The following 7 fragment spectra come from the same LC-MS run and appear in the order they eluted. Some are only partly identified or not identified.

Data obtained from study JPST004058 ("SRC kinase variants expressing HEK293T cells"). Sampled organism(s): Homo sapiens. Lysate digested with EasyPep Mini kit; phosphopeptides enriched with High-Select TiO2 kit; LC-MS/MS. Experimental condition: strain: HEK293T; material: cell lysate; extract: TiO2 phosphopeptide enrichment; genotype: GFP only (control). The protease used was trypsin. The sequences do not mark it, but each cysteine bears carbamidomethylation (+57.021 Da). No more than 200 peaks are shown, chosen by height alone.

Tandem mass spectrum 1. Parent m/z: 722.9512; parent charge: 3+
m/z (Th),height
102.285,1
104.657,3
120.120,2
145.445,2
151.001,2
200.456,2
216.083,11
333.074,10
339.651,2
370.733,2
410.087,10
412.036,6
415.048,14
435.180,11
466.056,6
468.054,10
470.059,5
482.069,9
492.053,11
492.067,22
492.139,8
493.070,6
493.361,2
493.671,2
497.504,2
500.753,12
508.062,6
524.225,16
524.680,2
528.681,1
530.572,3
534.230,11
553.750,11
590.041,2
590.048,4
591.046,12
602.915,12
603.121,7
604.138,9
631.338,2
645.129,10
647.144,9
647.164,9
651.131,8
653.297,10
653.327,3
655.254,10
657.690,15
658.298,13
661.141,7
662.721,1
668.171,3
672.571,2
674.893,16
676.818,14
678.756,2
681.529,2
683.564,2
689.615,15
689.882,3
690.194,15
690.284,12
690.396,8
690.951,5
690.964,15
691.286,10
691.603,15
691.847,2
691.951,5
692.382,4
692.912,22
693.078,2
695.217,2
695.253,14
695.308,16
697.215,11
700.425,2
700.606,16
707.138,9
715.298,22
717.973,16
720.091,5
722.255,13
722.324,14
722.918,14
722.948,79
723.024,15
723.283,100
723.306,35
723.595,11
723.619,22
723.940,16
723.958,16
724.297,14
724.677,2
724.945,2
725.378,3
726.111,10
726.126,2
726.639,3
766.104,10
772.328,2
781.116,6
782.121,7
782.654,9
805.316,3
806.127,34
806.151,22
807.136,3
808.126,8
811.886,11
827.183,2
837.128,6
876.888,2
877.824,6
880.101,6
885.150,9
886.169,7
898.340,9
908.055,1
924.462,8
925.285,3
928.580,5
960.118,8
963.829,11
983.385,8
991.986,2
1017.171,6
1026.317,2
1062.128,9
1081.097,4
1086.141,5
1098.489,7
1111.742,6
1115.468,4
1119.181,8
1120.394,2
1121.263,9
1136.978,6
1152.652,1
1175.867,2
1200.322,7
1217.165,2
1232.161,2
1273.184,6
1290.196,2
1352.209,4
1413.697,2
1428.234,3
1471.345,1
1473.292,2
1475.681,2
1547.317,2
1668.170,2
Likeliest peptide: unidentified

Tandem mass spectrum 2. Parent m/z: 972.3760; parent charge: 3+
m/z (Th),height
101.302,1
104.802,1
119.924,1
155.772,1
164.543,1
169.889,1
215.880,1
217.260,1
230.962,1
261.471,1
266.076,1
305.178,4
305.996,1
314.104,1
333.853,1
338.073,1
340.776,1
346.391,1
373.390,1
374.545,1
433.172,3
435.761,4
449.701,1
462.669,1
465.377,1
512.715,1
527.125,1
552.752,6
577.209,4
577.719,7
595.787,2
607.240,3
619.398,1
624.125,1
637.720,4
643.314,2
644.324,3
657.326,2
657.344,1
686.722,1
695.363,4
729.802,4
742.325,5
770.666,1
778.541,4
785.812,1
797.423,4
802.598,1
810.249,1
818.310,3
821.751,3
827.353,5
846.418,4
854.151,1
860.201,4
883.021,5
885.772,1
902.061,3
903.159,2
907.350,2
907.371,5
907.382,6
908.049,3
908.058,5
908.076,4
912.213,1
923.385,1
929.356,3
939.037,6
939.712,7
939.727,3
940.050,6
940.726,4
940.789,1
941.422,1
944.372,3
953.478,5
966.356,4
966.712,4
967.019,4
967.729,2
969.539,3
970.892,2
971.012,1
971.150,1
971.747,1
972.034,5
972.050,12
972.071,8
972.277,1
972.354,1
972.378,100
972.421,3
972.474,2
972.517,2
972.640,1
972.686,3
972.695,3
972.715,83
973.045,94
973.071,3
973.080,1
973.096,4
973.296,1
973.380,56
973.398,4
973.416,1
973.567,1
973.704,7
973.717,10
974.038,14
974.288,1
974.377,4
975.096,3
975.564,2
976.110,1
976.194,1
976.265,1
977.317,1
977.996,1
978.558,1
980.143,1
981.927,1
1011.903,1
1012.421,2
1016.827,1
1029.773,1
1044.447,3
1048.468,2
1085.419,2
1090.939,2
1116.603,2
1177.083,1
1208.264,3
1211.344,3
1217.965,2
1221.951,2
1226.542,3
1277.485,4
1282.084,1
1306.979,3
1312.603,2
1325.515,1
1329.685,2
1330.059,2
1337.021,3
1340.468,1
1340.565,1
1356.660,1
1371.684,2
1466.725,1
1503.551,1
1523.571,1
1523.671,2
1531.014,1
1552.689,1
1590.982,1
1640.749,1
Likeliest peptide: no peptide assigned

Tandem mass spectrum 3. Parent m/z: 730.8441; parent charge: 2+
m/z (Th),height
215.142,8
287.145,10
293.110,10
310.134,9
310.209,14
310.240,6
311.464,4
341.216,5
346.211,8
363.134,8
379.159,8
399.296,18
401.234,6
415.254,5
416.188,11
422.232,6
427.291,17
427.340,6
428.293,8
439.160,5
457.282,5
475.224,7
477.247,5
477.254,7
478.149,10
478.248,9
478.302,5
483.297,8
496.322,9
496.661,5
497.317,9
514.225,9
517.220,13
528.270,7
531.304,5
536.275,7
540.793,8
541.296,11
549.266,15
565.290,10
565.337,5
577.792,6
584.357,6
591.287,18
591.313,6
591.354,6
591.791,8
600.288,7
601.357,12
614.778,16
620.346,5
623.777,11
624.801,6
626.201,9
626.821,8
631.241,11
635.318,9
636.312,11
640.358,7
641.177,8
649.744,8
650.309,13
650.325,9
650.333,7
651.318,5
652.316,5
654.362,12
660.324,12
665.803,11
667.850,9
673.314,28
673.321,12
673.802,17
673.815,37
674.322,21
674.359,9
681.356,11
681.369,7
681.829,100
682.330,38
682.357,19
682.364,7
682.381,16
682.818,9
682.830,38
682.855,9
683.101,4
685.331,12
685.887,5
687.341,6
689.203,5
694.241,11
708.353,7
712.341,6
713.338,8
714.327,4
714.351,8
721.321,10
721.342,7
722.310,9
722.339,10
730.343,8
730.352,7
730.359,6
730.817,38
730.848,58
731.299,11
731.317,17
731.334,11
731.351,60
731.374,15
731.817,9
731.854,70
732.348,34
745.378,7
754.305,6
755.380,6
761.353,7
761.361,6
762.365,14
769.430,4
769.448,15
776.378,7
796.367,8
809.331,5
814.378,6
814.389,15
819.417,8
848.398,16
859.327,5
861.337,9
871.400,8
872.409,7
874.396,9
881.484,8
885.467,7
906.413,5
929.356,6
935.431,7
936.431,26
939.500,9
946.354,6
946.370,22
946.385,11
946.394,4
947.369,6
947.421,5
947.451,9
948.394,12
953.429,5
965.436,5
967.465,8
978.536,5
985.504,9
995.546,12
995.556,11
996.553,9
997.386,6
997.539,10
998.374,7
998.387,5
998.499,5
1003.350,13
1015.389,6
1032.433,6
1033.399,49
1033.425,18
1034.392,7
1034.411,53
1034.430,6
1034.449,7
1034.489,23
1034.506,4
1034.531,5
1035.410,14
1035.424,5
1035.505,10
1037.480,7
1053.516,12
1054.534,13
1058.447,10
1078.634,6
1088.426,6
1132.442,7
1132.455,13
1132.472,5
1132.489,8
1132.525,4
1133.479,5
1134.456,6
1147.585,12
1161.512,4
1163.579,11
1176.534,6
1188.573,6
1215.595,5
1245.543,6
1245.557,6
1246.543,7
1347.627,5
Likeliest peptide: not identified

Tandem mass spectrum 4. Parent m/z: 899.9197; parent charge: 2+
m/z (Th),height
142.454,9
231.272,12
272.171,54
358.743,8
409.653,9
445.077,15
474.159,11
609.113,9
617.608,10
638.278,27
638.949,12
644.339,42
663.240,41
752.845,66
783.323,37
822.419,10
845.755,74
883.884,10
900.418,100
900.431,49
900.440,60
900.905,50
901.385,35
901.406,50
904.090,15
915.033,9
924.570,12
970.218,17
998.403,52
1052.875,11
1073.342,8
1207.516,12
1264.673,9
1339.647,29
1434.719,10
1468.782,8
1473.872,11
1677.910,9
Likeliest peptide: no reliable match

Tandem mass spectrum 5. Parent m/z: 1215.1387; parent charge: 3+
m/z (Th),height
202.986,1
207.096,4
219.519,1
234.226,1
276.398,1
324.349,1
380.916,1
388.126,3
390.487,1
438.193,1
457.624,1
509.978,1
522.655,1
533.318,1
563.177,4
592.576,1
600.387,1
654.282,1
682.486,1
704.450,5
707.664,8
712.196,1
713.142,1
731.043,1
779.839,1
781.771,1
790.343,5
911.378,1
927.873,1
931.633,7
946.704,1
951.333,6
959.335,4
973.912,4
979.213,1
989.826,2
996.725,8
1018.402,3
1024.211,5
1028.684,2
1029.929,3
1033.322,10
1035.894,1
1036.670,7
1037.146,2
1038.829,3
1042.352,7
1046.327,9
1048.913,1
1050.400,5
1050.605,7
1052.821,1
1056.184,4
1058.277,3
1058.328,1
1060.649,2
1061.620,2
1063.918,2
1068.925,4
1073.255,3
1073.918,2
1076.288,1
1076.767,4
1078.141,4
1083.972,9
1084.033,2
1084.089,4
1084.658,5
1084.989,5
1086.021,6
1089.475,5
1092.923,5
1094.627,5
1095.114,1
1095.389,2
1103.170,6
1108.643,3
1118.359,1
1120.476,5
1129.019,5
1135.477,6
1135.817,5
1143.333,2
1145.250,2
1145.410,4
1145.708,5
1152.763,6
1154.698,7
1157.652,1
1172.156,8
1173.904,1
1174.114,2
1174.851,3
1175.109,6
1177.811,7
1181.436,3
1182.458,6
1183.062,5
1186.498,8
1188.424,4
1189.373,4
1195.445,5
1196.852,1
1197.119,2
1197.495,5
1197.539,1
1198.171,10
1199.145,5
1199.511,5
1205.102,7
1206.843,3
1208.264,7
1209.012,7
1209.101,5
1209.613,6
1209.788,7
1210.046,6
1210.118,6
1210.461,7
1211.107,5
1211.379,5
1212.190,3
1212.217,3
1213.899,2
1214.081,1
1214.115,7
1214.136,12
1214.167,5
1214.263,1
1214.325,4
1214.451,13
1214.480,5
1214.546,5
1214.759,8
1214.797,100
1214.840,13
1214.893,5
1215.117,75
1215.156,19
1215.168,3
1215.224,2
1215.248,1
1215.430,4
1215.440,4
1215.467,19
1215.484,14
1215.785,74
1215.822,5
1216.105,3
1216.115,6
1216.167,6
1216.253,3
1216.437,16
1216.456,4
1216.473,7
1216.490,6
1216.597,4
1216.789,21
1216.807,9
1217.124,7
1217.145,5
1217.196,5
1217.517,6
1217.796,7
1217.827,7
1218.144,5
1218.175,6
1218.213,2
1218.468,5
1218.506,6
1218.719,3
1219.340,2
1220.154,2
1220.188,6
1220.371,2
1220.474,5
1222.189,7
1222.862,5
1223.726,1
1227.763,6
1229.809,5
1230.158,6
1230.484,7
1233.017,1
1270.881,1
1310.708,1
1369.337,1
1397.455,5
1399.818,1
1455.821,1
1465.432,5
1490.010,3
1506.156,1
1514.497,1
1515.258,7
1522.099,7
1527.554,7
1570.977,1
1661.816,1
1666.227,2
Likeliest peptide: no reliable match

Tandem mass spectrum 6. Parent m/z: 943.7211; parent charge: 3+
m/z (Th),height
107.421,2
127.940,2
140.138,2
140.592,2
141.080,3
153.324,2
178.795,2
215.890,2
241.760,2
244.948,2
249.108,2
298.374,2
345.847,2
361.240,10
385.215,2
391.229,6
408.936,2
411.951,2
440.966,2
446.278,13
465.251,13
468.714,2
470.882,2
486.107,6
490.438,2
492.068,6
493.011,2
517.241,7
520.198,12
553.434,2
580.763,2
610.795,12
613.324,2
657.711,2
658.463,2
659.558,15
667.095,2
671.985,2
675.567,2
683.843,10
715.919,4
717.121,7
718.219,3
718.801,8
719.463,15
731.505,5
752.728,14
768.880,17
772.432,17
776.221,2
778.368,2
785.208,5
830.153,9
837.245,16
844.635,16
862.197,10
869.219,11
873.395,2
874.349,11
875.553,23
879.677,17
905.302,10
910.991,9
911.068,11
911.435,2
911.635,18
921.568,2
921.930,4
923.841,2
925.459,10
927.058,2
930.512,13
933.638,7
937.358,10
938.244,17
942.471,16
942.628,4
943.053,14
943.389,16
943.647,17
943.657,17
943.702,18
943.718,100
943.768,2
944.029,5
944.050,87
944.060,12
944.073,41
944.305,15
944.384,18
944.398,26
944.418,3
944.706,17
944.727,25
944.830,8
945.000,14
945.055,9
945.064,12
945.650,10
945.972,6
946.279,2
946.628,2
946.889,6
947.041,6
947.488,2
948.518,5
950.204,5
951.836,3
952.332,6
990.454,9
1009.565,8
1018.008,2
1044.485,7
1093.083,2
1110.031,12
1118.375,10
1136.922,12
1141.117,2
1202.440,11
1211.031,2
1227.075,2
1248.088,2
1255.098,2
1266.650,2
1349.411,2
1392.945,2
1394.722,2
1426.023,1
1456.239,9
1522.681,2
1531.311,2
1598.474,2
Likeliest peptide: no peptide assigned

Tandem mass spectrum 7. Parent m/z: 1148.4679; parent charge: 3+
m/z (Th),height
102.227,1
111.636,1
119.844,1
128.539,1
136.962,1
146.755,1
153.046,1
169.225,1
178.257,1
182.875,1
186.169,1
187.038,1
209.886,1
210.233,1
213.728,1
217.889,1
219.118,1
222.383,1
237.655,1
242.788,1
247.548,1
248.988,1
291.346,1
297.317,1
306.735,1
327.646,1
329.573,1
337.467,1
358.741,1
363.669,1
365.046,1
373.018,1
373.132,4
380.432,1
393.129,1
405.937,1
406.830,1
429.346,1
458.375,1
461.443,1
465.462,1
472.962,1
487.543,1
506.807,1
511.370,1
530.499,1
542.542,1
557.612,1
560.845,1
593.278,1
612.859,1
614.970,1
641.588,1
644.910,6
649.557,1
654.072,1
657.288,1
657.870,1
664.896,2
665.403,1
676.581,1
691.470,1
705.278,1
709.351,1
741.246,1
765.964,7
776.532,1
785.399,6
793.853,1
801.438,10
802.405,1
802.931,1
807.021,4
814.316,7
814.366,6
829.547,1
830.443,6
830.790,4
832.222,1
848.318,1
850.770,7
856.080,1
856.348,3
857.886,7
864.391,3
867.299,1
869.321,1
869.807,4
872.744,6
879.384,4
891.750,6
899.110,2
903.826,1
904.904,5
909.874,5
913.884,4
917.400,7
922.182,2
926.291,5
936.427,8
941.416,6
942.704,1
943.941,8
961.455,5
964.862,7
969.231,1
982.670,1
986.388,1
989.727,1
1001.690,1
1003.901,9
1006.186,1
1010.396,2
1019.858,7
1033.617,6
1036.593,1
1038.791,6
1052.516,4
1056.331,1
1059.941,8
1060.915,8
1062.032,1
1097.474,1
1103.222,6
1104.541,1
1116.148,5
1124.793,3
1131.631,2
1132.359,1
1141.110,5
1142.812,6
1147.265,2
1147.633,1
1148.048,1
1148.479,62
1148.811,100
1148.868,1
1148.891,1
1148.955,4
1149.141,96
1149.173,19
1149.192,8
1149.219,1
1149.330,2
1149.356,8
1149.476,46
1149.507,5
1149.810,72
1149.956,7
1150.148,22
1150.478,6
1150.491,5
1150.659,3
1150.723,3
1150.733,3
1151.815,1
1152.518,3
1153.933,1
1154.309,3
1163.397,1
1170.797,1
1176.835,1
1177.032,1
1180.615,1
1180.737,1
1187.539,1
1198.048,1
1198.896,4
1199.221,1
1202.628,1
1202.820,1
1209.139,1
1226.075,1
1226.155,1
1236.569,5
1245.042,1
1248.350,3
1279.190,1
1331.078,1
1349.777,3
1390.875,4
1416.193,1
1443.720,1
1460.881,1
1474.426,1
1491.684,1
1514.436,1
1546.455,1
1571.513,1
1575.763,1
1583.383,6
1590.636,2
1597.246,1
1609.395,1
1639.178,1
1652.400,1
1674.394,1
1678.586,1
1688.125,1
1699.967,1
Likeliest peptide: no confident match